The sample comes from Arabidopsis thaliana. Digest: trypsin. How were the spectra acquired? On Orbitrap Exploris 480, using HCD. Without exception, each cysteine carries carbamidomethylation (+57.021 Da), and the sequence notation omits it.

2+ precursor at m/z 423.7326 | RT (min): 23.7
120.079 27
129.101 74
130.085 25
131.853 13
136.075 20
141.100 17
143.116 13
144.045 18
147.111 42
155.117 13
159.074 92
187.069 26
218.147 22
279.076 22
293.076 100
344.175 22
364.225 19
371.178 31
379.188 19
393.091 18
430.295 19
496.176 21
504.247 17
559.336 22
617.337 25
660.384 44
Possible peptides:
1) DATELVAK [99%]
Chemical formula: C36H63N9O14
Mass error: +1.4 ppm
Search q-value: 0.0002
Stretches of unproven order: D1-A2, L5-V6
Ions assigned: 159.074: a_2; 129.101: y_1-H2O; 660.384: y_6; 147.111: y_1; 187.069: b_2; 130.085: y_1-NH3; 218.147: y_2; 559.336: y_5; 344.175: int TEL; 430.295: y_4